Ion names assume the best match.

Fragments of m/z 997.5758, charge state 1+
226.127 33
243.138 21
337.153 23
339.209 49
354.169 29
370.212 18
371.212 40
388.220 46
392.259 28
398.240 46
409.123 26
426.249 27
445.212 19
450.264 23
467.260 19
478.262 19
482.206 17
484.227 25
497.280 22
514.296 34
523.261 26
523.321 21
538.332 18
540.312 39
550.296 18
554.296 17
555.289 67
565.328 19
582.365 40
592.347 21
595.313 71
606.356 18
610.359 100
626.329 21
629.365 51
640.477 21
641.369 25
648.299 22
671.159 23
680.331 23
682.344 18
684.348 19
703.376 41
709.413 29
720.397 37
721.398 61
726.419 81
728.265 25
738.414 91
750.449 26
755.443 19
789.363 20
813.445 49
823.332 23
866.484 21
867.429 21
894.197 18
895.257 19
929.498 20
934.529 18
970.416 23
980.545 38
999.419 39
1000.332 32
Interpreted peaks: 388.220 is y3; 629.365 is y5; 726.419 is y6; 813.445 is y7; 497.280 is b5; 610.359 is b6; 738.414 is b7; 866.484 is b8; 370.212 is y3-H2O; 592.347 is b6-H2O; 720.397 is b7-H2O; 721.398 is b7-NH3; 582.365 is a6; 980.545 is p-NH3; 339.209 is internal PQL; 467.260 is internal PQLQ
Leading candidate: ALSPQLQQL [firm, 99%]
Modifications: none
Molecular formula: C44H76N12O14
Theoretical neutral mass: 996.5604 Da
Error: +8.1 ppm
Intensity explained: 37%
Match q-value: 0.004
Taxon: Homo sapiens
Observed mass: 996.569 Da

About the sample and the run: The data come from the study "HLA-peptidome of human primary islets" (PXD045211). The sample was sourced from Homo sapiens. The study asks how interferon-alpha changes the HLA class I peptide repertoire presented by pancreatic beta cells, relevant to type 1 diabetes. This dataset holds the validation arm: HLA-I-bound peptides eluted from untreated primary human islet preparations from two non-diabetic donors, each injected twice. Sample details: material: pancreatic islets; clinical group: non-diabetic donor; treatment: none (untreated); extract: HLA class I-bound peptides (W6/32 immunoprecipitation). The peptides were not produced by a protease digestion step. Which instrument? timsTOF SCP.